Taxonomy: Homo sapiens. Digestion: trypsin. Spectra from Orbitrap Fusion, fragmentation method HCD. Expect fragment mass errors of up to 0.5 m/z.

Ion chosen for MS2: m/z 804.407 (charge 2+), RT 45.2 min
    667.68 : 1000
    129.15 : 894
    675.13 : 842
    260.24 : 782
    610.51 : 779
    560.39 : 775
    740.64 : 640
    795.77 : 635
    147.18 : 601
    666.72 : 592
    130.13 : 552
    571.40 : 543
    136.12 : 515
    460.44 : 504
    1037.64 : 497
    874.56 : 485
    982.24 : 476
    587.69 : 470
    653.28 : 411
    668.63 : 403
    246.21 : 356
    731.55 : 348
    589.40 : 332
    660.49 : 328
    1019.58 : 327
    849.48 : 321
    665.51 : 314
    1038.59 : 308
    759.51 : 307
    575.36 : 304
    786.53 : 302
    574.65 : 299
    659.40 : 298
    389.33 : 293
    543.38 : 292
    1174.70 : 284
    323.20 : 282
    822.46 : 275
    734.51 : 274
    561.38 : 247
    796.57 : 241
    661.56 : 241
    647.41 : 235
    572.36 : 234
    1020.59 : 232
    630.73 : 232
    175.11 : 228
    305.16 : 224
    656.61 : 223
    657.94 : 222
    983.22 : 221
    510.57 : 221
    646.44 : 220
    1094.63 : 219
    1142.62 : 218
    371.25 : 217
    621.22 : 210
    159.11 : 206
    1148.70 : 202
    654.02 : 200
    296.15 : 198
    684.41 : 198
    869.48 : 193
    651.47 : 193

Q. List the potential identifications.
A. KFSAHYDAVEAELK
How sure: confident
Alternative assignments: n/a

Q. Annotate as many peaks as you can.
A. y1-H2O = 129.15 | immonium Y = 136.12 | y1 = 147.18 | y2 = 260.24 | y3-H2O or y7-H2O 2+ = 371.25 | y3 = 389.33 | y4 = 460.44 | b9 2+ or y9-H2O 2+ = 510.57 | a5 = 543.38 | b5 = 571.40 | y5 = 589.40 | b11 2+ = 610.51 | y12-H2O 2+ = 657.94 | b12 2+ = 675.13 | b13 2+ or y13-H2O 2+ = 731.55 | b6 = 734.51 | y13 2+ = 740.64 | y7 = 759.51 | precursor-H2O 2+ = 795.77 | b7 = 849.48 | y8 = 874.56 | b9 = 1019.58 | y9 = 1037.64 | y9 M+1 = 1038.59 | b10 = 1148.70 | y10 = 1174.70